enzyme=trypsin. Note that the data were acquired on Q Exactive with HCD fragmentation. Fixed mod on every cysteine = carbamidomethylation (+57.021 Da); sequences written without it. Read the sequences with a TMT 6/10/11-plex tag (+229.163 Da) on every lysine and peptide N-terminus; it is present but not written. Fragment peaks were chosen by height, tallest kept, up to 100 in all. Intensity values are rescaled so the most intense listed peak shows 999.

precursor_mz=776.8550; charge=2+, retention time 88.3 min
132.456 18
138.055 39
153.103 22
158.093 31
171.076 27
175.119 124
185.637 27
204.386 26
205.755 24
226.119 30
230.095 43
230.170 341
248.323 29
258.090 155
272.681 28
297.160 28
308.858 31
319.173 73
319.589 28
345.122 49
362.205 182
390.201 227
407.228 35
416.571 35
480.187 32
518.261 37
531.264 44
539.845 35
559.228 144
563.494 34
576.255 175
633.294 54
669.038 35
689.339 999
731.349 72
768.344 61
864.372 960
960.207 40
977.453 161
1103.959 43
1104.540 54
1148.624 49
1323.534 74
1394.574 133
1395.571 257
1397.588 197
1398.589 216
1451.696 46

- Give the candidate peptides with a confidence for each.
  CQGSSDLPCSGR, confident

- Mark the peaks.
  m/z 158.093: y1-NH3
m/z 175.119: y1
m/z 230.095: int PC-CO
m/z 230.170: cleaved tag
m/z 258.090: int PC
m/z 319.173: y3
m/z 345.122: int PCS
m/z 362.205: a1
m/z 390.201: b1
m/z 518.261: b2
m/z 559.228: y5-NH3
m/z 576.255: y5
m/z 689.339: y6
m/z 768.344: precursor-NH3²⁺
m/z 864.372: b6
m/z 977.453: b7

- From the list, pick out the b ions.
  b1, b2, b6 and b7.